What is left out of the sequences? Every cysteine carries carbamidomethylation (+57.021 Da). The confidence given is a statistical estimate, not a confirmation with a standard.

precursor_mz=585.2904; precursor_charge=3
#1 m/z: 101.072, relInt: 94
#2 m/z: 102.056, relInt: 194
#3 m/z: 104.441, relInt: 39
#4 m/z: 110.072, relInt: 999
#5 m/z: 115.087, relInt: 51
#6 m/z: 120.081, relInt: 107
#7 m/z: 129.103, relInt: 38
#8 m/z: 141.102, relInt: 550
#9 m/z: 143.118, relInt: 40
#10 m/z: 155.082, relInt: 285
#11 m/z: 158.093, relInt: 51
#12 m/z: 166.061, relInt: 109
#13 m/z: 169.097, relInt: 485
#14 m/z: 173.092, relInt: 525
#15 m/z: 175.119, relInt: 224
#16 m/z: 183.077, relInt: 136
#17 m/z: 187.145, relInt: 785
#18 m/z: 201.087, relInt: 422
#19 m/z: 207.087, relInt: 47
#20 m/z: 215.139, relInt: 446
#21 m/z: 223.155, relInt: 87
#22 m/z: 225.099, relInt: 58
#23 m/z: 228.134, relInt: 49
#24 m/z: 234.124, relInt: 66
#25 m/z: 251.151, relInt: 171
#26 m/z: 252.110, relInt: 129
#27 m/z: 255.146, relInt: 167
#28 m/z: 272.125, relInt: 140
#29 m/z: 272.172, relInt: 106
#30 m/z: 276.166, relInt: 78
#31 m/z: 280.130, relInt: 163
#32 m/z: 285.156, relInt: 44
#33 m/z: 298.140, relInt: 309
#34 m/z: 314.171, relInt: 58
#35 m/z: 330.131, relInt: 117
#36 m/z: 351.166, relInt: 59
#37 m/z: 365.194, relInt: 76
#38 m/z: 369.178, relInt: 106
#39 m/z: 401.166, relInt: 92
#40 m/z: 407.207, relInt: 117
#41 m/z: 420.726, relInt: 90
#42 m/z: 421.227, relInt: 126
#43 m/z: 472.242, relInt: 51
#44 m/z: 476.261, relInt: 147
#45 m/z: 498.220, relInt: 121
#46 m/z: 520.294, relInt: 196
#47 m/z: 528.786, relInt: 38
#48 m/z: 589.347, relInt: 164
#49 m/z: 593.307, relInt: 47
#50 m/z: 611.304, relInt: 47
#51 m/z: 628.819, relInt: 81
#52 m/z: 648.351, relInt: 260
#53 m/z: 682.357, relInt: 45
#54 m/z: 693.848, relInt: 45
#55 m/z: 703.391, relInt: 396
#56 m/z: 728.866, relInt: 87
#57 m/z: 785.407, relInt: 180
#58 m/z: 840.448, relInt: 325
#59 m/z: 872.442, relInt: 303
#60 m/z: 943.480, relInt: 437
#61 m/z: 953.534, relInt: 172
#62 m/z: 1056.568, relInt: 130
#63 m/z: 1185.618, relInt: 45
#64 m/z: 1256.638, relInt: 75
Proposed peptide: EAPAEAEIASHQLMTR, very high, 99%
Chemical formula: C73H120N22O26S
Calculated mass: 1752.8465 Da
Precursor mass error: +1.6 ppm
Bonds covered: 14 of 15
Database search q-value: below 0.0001
From protein: Proline--tRNA ligase (proS, Q7WFN9)
Location: 13-28
Organism: Bordetella bronchiseptica
Observed mass: 1752.849 Da
Residues whose order the peaks leave open: E1-A2
Identified fragments: 101.072 = imm(Q); 102.056 = a1; 110.072 = imm(H); 141.102 = internal AP-CO; 158.093 = y1-NH3; 169.097 = internal AP; 173.092 = a2; 175.119 = y1; 183.077 = b2-H2O; 201.087 = b2; 207.087 = internal SH-H2O; 225.099 = internal SH; 272.125 = internal AEA; 276.166 = y2; 280.130 = b3-H2O; 298.140 = b3; 314.171 = internal AEI; 330.131 = internal EAE; 351.166 = b4-H2O; 369.178 = b4; 401.166 = internal AEAE; 407.207 = y3; 472.242 = y8^2; 498.220 = b5; 520.294 = y4; 528.786 = y9^2; 593.307 = y10^2; 611.304 = internal PAEAEI; 628.819 = y11^2; 648.351 = y5; 728.866 = y13^2; 785.407 = y6; 872.442 = y7; 943.480 = y8; 1056.568 = y9; 1256.638 = y11
Looks chimeric with: TIIHNLGFPR, charge 2, m/z 584.34; its peaks: 215.139 = b2; 272.172 = y2; 476.261 = y4; 589.347 = y5; 703.391 = y6; 840.448 = y7; 953.534 = y8

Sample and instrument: The sample analysed here came from Bordetella bronchiseptica. Sample conditions: material: cells; medium: Stainer-Scholte medium. Digest: trypsin. Spectra from Q Exactive.